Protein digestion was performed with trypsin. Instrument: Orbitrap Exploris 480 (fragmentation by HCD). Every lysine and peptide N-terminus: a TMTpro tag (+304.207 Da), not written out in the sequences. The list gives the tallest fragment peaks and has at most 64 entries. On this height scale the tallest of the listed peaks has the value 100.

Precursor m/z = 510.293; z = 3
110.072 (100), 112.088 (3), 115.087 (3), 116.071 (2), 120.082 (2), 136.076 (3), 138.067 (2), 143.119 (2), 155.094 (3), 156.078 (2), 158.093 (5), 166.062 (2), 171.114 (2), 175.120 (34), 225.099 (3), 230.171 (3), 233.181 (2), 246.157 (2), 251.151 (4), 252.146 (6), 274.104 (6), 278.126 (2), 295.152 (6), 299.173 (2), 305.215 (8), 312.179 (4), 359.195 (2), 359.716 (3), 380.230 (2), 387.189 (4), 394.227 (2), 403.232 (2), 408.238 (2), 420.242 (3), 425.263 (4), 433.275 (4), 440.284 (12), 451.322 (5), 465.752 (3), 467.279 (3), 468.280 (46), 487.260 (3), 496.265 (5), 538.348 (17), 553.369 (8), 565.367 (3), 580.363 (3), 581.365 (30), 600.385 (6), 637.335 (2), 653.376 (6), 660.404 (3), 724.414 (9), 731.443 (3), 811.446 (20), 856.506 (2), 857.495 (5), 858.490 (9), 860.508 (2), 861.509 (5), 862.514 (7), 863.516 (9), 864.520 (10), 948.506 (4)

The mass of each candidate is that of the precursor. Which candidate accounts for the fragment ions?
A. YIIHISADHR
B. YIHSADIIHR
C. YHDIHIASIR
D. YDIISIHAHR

The answer is YIHSADIIHR, option B. Matched b and y ion counts: 5 for A, 13 for B, 2 for C and 3 for D.

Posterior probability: 99%
Fragment annotation:
110.072,immonium H
112.088,immonium R-NH3
136.076,immonium Y
158.093,y1-NH3
175.120,y1
225.099,internal-HS
251.151,internal-IH
274.104,internal-SAD
295.152,y2-NH3
305.215,whole tag
312.179,y2
359.716,b3(2+)
387.189,internal-SADI
394.227,b4-H2O(2+)
403.232,b4(2+)
408.238,y3-NH3
425.263,y3
440.284,a1
465.752,y8-H2O(2+)
468.280,b1
487.260,b6-H2O(2+)
496.265,b6(2+)
538.348,y4
553.369,a2
581.365,b2
653.376,y5
724.414,y6
811.446,y7
858.490,b5-H2O
948.506,y8